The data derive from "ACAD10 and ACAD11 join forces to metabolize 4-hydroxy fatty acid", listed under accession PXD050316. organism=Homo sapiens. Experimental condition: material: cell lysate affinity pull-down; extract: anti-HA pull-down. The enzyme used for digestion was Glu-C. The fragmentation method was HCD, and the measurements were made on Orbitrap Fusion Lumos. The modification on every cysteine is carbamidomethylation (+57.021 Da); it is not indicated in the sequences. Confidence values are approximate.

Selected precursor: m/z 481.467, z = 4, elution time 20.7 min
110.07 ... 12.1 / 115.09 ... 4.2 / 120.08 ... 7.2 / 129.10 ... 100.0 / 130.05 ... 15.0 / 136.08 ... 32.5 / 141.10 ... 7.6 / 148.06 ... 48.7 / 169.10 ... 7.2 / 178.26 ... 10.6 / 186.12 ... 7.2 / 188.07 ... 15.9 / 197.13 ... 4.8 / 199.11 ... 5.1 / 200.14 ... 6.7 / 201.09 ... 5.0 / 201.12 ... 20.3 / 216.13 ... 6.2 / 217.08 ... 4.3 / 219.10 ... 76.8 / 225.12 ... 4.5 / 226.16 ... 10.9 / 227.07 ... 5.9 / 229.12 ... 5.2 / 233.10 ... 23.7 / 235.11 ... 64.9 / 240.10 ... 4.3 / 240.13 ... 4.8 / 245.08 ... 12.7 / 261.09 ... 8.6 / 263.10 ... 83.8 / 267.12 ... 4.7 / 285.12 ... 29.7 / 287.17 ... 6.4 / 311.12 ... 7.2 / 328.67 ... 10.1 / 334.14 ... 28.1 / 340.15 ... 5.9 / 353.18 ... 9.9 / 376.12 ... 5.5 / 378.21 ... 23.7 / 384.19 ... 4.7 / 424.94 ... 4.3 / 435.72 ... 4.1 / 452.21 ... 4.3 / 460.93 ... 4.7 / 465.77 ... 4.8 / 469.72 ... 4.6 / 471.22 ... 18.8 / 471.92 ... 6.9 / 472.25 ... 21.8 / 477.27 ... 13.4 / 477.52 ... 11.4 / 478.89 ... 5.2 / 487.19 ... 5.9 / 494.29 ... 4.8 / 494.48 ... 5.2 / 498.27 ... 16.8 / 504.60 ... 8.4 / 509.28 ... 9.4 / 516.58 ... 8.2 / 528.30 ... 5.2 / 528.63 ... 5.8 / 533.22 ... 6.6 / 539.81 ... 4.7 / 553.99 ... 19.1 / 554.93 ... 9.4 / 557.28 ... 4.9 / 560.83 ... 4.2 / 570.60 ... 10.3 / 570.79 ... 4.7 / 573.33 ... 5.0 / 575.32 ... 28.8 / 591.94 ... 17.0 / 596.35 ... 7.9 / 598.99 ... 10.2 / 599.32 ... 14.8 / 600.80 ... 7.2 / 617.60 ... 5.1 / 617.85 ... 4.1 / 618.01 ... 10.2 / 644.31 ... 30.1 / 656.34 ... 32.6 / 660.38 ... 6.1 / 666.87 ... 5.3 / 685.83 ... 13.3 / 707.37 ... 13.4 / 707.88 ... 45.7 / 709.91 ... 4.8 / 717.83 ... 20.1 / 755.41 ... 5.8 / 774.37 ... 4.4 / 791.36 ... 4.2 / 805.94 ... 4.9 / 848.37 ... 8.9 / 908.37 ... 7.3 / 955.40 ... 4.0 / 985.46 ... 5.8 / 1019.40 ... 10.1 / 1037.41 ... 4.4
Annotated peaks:
y1+ +E	148.06
y2+ +H	285.12
y3+ +V	384.19
y4+ +S	471.22
y5+ +K	599.32
y6+ +G	656.34
y6++	328.67
y7+ +V	755.41
y7++	378.21
y8++ +D	435.72
y9+ +D	985.46
y10++ +K	557.28
y11++ +S	600.80
y12++ +S	644.31
y13++ +M(ox)	717.83
y13+++	478.89
y14++ +L	774.37
y14+++	516.58
y15+++ +D	554.93
b2+ +ME	261.09
b3+ +D	376.12
y1-H2O+	130.05
y13-CH4SO++	685.83
a2+	233.10
Imm-H	110.07
Candidate: MEDLM(ox)SSKDDVGKSVHE
Assignment confidence: confident, 99%
PTMs: oxidation on M5
Chemical formula: C77H127N21O32S2
Monoisotopic mass: 1921.8397 Da
Matched intensity: 27%
Cleavages seen: 15 of 16
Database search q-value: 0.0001
Protein's organism: Homo sapiens
Precursor neutral mass: 1921.839 Da
Stretches of unproven order: M1-E2